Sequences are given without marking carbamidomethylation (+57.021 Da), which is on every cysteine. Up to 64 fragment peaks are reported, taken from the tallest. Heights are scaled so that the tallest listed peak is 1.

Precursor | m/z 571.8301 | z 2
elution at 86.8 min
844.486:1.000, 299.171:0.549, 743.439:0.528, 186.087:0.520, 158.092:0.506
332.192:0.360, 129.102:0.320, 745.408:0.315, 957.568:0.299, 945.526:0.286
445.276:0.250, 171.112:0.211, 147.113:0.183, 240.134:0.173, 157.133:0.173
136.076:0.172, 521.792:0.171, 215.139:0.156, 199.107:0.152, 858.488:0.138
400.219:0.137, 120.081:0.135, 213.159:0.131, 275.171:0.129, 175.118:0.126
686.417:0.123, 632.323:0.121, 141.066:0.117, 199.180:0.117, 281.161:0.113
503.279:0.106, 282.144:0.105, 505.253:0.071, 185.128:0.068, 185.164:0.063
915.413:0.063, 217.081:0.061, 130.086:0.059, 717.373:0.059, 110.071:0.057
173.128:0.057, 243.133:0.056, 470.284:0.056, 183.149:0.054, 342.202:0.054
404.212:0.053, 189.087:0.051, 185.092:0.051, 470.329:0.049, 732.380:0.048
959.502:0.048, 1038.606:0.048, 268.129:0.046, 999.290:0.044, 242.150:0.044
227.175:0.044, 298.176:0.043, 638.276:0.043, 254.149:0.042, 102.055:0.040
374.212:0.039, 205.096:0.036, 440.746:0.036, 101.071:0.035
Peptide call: NALTGLQIGGAK
Assignment confidence: secure
Monoisotopic mass: 1141.6455 Da | Precursor mass error: +0.1 ppm | Bonds covered: 8 of 11 | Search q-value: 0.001 | Neutral mass: 1141.646 Da
Fragment ions: 101.071 -> Imm-Q, 129.102 -> y1-18, 130.086 -> y1-17, 147.113 -> y1, 157.133 -> int. AL-28, 158.092 -> a2, 171.112 -> int. GL, 185.128 -> int. AL, 186.087 -> b2, 215.139 -> int. LT, 242.150 -> int. LQ, 275.171 -> y3, 281.161 -> b3-18, 282.144 -> b3-17, 299.171 -> b3, 332.192 -> y4, 400.219 -> b4, 445.276 -> y5, 470.284 -> y10-18^2, 686.417 -> y7, 743.439 -> y8, 844.486 -> y9, 957.568 -> y10
Likely co-fragmented peptide: TPSILEVEGAK (2+, m/z 572.32): 199.107 -> b2, 404.212 -> y4, 503.279 -> y5, 632.323 -> y6, 745.408 -> y7, 858.488 -> y8, 945.526 -> y9

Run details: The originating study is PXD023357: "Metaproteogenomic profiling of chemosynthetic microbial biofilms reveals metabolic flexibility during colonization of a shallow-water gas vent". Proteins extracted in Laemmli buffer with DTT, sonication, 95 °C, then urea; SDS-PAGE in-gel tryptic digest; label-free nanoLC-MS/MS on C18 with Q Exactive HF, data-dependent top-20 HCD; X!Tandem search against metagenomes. Conditions of this sample: organism: microbial mat metagenome (Epsilon- and Gammaproteobacteria); material: filamentous microbial biofilm; setting: shallow-water marine gas vent, about 3 m depth; extract: total protein, Laemmli buffer and urea, in-gel trypsin digest; method: label-free nanoLC-MS/MS, C18, Q Exactive HF, data-dependent acquisition. Proteolysis: trypsin.